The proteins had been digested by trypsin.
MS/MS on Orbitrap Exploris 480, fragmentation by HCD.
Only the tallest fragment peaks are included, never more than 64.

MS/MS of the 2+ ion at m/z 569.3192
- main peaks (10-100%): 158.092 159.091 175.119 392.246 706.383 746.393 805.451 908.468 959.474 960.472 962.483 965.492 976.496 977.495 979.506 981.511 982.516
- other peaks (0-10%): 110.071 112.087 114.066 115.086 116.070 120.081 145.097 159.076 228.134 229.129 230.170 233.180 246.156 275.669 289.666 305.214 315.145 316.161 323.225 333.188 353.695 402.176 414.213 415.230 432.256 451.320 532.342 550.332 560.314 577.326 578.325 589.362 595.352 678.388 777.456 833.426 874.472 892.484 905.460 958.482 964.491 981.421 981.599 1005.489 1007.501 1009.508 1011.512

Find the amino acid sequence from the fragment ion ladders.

The precursor at m/z 569.3192 with charge 2+ has a neutral mass of 1136.624 Da.

y-ion ladder, read starting at the C-terminus, from H2O plus a proton (19.018):
y1 175.119: +156.101 = R
y2 246.156: +71.037 = A
y3 333.188: +87.032 = S
y4 432.256: +99.068 = V
y5 560.314: +128.058 = Q
y6 746.393: +186.079 = W
Last y ion to MH+: 391.24 = S with the terminal +304.21

Reading the b ions from the N-terminus, with a proton (1.007) as the start:
b1 392.246: +391.239 = S with the terminal +304.21
b2 578.325: +186.079 = W
b3 706.383: +128.058 = Q
b4 805.451: +99.068 = V
b5 892.484: +87.033 = S
From: last b ion; to: whole peptide (MH+ - H2O); difference: 227.14 = a mass that would fit A + R, or L/I + N, or Q + V

The match is (+304.21)-SWQVSAR (calculated mass 1136.626 Da).

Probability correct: 0.99
Identified fragments: {"175.12": "y(1) +R", "246.16": "y(2) +A", "333.19": "y(3) +S", "432.26": "y(4) +V", "560.31": "y(5) +Q", "746.39": "y(6) +W", "392.25": "b(1) +(+304.21)-S", "578.33": "b(2) +W", "706.38": "b(3) +Q", "805.45": "b(4) +V", "892.48": "b(5) +S", "158.09": "y(1)-NH3", "229.13": "y(2)-NH3", "316.16": "y(3)-NH3", "415.23": "y(4)-NH3", "874.47": "b(5)-H2O", "550.33": "a(2)", "678.39": "a(3)", "777.46": "a(4)", "414.21": "internal-WQV", "112.09": "imm(R-NH3)", "159.09": "imm(W)", "305.21": "whole tag"}